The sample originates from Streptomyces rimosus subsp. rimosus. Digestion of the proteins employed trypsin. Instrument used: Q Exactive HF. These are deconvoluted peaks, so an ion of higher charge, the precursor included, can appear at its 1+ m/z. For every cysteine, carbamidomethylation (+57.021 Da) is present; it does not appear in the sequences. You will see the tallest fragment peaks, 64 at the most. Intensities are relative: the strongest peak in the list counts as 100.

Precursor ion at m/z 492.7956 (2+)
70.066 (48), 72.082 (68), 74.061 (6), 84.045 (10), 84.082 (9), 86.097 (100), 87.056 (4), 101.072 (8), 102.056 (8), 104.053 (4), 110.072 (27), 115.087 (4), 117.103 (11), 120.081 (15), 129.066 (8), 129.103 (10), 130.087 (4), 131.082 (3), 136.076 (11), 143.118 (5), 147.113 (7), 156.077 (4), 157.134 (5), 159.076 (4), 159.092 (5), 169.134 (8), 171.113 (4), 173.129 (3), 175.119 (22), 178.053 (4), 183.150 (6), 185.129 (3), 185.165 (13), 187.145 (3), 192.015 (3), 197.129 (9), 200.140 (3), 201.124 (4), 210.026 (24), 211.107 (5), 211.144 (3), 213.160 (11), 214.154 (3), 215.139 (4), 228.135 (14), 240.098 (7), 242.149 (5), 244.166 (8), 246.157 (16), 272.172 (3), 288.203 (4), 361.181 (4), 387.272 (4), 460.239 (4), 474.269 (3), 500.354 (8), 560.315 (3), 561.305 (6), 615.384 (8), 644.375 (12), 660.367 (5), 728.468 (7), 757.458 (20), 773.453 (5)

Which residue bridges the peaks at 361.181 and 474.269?
A residue mass of 113.084, that of leucine or isoleucine (L/I), matches the observed gap of 113.088.

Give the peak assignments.
175.119 = y1, 246.157 = y2, 361.181 = y3, 474.269 = y4, 644.375 = y6, 757.458 = y7, 228.135 = b2, 211.107 = b2-NH3, 200.140 = a2, 143.118 = LG-CO internal, 171.113 = LG internal, 214.154 = QL-CO internal, 242.149 = QL internal, 72.082 = imm V, 84.045 = imm Q-NH3, 86.097 = imm L/I, 101.072 = imm Q

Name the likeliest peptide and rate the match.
{"VQLGLLDAR": "near certain"}

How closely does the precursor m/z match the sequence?
The m/z should be 492.7955 in theory, so the error is +0.3 ppm.

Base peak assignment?
The peak at m/z 86.097 is assigned to imm L/I, which represents the immonium ion of leucine or isoleucine.

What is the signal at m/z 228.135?
The m/z 228.135 peak is b2, meaning the first 2 residues (VQ), charge 1+.

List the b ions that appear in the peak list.
b2.